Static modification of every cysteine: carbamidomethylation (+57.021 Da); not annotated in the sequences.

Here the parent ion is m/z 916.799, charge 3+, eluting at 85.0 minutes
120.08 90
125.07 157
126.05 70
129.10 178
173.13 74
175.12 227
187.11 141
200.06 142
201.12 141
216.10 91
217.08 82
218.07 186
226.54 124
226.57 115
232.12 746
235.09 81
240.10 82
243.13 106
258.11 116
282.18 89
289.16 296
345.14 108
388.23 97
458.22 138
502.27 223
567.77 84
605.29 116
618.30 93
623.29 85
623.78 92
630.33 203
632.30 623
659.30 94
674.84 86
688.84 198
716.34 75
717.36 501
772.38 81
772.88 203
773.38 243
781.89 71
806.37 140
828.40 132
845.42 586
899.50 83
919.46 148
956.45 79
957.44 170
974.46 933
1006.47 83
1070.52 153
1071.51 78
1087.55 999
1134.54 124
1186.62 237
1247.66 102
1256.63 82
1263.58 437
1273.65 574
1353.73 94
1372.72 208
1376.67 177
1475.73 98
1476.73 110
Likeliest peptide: LSEQFGKESQEIVSVIEQSQNVNR (99%)
PTMs: none
Intensity explained: 78%
Neutral mass: 2747.375 Da
Explained peaks: y9 at 1087.55, y8 at 974.46, b11²⁺ at 632.30, y7 at 845.42, y11 at 1273.65, y6 at 717.36, b11 at 1263.58, y2 at 289.16, b7-NH3 at 773.38, y10 at 1186.62, y1 at 175.12, y4 at 502.27, y12 at 1372.72, y5 at 630.33, b14-H2O²⁺ at 772.88, b12²⁺ at 688.84, b12 at 1376.67, y8-NH3 at 957.44, y9-NH3 at 1070.52, b8 at 919.46, internal VS at 187.11, b2 at 201.12, b4 at 458.22, y7-NH3 at 828.40, b10 at 1134.54, b5 at 605.29, internal EQ at 258.11, b13 isotope at 1476.73, internal SEQ at 345.14, internal EI at 243.13, b13 at 1475.73, y3 at 388.23, b11-NH3²⁺ at 623.78, internal SQ at 216.10, Imm-F at 120.08, b11-H2O²⁺ at 623.29, b10²⁺ at 567.77, b9 at 1006.47, internal SE at 217.08, internal EQ-H2O at 240.10, y11-NH3 at 1256.63, y8-H2O at 956.45, a2 at 173.13, b14²⁺ at 781.89

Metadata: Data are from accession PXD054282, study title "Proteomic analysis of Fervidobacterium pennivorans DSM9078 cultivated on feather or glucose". This one is from Fervidobacterium pennivorans DSM 9078. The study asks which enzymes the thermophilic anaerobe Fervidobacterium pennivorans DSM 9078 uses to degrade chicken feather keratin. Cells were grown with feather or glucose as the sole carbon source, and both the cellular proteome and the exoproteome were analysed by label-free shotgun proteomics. Sample details: strain: DSM 9078; genome: CP003260. Peptides were produced with trypsin as the protease. Spectrometer: Orbitrap Exploris 480.